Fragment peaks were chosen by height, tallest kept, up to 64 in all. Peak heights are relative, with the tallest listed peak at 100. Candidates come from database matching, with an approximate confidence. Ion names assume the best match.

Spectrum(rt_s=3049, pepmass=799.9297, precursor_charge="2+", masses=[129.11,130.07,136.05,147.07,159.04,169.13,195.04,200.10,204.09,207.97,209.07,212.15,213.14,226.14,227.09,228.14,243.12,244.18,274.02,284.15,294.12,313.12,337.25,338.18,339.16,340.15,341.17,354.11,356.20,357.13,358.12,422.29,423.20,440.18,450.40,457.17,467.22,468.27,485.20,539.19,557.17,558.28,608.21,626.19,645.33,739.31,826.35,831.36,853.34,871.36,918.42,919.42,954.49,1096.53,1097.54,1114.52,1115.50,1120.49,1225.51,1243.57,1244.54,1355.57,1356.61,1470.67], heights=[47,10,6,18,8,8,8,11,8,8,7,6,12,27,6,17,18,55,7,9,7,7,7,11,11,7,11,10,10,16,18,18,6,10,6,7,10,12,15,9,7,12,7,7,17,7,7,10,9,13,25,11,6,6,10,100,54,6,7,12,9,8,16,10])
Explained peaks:
y1: 147.07
y2: 244.18
y3: 358.12
y5: 558.28
y6: 645.33
y7: 831.36
y8: 918.42
y10: 1114.52
y11: 1243.57
y12: 1356.61
y13: 1470.67
b2: 243.12
b3: 356.20
b4: 485.20
b8: 954.49
b12: 1355.57
y1-H2O: 129.11
y3-NH3: 341.17
y10-H2O: 1096.53
y10-NH3: 1097.54
y11-H2O: 1225.51
b3-H2O: 338.18
b3-NH3: 339.16
b4-H2O: 467.22
b4-NH3: 468.27
a4: 457.17
y2-H2O or b2-NH3: 226.14
imm. W: 159.04
y8 isotope: 919.42
y10 isotope: 1115.50
y11 isotope: 1244.54
Suggested sequence: KNLEPVSWSSLNPK
Est. probability: 99%
Monoisotopic mass: 1597.8464 Da | Explained intensity: 67% | Bond coverage: 11 of 13 | Precursor neutral mass: 1597.845 Da

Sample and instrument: Digestion protease: trypsin. The peptide ions were fragmented by HCD. Fragments were measured at unit resolution, so match them within 0.5 m/z.